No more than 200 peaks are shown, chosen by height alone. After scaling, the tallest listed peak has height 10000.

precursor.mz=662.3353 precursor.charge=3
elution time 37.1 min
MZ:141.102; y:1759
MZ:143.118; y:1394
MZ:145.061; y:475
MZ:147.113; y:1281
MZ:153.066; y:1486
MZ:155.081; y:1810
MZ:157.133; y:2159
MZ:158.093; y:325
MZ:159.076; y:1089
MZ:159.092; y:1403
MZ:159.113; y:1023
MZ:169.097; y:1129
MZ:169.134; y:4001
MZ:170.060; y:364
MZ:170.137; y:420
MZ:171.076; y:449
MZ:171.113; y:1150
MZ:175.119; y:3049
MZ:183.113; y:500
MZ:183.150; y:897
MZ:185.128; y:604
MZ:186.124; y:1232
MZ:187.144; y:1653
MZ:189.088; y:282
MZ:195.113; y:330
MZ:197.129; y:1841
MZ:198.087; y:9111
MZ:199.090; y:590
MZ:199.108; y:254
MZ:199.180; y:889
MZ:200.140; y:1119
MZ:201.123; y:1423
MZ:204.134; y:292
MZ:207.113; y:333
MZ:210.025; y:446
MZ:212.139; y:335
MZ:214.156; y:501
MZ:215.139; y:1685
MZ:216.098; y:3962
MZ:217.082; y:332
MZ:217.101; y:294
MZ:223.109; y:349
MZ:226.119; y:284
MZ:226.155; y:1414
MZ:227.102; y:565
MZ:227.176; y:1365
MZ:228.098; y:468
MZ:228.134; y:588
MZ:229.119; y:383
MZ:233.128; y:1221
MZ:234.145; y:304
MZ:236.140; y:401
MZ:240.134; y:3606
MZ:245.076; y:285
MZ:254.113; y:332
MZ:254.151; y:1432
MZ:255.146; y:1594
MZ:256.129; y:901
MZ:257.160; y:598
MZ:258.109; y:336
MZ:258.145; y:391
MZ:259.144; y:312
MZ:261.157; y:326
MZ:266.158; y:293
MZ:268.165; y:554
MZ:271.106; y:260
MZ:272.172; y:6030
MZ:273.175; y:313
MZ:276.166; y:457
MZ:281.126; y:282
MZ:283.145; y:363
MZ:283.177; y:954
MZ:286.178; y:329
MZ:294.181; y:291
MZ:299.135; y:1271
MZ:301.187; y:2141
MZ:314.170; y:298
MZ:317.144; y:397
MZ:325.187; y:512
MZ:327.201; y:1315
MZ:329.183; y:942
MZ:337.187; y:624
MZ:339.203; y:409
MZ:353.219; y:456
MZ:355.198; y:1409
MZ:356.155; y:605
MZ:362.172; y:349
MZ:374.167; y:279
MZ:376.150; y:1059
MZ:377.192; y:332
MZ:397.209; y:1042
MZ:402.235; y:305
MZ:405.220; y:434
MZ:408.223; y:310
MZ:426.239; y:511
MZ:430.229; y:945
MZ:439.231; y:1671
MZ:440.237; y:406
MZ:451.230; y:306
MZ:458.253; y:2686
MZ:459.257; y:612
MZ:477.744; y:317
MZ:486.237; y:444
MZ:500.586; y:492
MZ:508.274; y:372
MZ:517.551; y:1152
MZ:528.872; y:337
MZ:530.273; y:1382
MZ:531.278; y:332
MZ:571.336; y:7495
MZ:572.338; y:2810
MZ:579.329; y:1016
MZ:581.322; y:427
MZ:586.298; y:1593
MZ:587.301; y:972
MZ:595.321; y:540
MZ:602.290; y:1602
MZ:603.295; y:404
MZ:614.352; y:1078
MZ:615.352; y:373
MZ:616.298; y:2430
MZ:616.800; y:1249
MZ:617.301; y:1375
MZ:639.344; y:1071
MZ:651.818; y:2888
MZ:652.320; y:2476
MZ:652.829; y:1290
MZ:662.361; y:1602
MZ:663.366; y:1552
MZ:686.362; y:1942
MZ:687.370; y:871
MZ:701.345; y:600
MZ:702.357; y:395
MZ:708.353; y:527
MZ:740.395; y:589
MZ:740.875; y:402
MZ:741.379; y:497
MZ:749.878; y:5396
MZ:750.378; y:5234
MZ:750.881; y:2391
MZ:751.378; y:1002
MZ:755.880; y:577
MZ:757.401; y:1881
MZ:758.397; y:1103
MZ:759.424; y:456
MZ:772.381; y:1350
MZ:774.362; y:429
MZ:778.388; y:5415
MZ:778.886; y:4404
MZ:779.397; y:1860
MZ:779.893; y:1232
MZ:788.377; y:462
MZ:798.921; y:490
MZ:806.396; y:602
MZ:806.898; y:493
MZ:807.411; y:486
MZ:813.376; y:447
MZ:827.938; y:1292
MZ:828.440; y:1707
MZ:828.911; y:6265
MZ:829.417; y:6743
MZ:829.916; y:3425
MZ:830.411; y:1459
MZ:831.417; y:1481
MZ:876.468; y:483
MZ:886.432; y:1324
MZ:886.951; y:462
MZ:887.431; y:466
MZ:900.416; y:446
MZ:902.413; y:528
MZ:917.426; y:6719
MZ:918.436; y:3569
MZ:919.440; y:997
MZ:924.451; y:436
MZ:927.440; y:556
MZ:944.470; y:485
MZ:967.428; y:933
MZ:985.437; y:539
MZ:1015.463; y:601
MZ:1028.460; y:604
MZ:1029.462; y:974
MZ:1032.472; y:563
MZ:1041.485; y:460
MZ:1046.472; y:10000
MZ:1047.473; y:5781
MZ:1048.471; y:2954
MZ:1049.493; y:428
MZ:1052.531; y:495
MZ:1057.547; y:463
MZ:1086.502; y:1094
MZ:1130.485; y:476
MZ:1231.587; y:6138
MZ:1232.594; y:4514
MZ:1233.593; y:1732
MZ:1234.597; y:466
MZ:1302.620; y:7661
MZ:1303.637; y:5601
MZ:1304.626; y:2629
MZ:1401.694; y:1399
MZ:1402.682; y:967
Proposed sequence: GSAITGPVAK[Carbamidomethyl]EC[Carbamidomethyl]ADLWPR [90%]
Modified residues: carbamidomethylation on K10 and carbamidomethylation on C12 | Precursor mass error: +0.2 ppm | Explained intensity: 65% | Protein: Large ribosomal subunit protein uL14 (RPL23, P62829) | Protein's organism: Homo sapiens | Measured neutral mass: 1983.984 Da | Order taken from the database: G1-S2
Labelled peaks:
175.119,y1
272.172,y2
458.253,y3
571.336,y4
686.362,y5
757.401,y6
917.426,y7
1046.472,y8
1231.587,y9
616.298,y9²⁺
1302.620,y10
651.818,y10²⁺
1401.694,y11
701.345,y11²⁺
749.878,y12²⁺
778.388,y13²⁺
828.911,y14²⁺
145.061,b2
216.098,b3
329.183,b4
430.229,b5
158.093,y1-NH3
255.146,y2-NH3
1028.460,y8-H2O
740.875,y12-H2O²⁺
198.087,b3-H2O
301.187,a4
402.235,a5
143.118,internal VA-CO
155.081,internal GP
157.133,internal AI-CO
159.076,internal SA
169.134,internal PV-CO
171.113,internal VA
185.128,internal AI
187.144,internal IT-CO
197.129,internal PV
201.123,internal DL-CO
215.139,internal IT
229.119,internal DL
254.151,internal GPV
256.129,internal TGP
257.160,internal AK[Carbamidomethyl]
268.165,internal PVA
286.178,internal AIT
325.187,internal GPVA
355.198,internal TGPV
486.237,internal ADLW
159.092,W immonium
170.137,internal PV-CO+i
199.090,b3-H2O+i
217.101,b3+i
273.175,y2+i
459.257,y3+i
572.338,y4+i
616.800,y9²⁺+i
617.301,y9²⁺+2i
652.320,y10²⁺+i
687.370,y5+i
741.379,y12-H2O²⁺+i
750.378,y12²⁺+i
750.881,y12²⁺+2i
751.378,y12²⁺+3i
778.886,y13²⁺+i
829.417,y14²⁺+i
829.916,y14²⁺+2i
830.411,y14²⁺+3i
918.436,y7+i
919.440,y7+2i
1047.473,y8+i
1048.471,y8+2i
1232.594,y9+i
1233.593,y9+2i
1234.597,y9+3i

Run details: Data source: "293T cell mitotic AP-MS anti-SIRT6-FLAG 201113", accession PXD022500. organism=Homo sapiens. Conditions of this sample: strain: HEK293T; material: cells; treatment: paclitaxel (mitotic arrest); time: mitosis; medium: DMEM with 10% fetal bovine serum; extract: anti-FLAG immunoprecipitation, in-gel digest. Digestion of the proteins employed trypsin. Spectra were recorded on Q Exactive HF using HCD fragmentation.